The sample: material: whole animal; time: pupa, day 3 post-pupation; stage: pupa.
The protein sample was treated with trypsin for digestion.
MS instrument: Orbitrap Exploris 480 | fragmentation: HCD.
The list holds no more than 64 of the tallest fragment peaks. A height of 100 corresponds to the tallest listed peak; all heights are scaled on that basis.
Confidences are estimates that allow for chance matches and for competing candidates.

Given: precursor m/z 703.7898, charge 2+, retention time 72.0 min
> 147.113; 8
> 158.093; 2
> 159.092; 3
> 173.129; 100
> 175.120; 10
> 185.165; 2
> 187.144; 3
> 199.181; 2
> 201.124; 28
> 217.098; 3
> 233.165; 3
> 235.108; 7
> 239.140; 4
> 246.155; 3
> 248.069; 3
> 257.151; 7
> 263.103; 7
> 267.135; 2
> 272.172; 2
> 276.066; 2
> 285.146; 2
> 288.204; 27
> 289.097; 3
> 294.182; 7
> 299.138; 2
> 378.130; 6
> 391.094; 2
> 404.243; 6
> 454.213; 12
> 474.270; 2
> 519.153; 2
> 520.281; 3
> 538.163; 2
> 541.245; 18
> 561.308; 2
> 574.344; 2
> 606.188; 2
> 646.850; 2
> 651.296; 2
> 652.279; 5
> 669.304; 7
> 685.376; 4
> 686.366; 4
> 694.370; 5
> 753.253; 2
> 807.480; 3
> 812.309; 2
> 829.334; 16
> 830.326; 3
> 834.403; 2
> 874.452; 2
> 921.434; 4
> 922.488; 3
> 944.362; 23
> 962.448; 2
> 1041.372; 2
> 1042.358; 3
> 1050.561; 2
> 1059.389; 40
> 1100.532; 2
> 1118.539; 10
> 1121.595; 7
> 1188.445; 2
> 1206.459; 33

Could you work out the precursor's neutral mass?
The m/z less the proton mass (1.00728), all multiplied by 2, is 1405.565 Da.

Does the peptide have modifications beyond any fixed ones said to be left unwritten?
Yes, the peptide bears carbamidomethylation on C6 and carbamidomethylation on C9.

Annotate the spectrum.
y1 +K (147.113), y2 +F (294.182), y3 +C[Carbamidomethyl] (454.213), y4 +S (541.245), y5 +Q (669.304), y6 +C[Carbamidomethyl] (829.334), y7 +D (944.362), y8 +D (1059.389), y9 +F (1206.459), b2 +SL (201.124), y5-18 (651.296), y5-17 (652.279), y6-17 (812.309), y8-18 (1041.372), y8-17 (1042.358), y9-18 (1188.445), a2 (173.129), internal-FD-28 (235.108), internal-SC[Carbamidomethyl] (248.069), internal-FD (263.103), internal-DC[Carbamidomethyl] (276.066), internal-C[Carbamidomethyl]Q (289.097), internal-FDD (378.130), internal-DDC[Carbamidomethyl] (391.094), internal-DDC[Carbamidomethyl]Q (519.153), internal-FDDC[Carbamidomethyl] (538.163)

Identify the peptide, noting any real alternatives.
SLFDDC[Carbamidomethyl]QSC[Carbamidomethyl]FK
Confidence: 99%

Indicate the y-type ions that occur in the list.
y1, y2, y3, y4, y5, y6, y7, y8 and y9.

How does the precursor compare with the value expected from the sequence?
Error +0.6 ppm vs. calculated m/z 703.7894.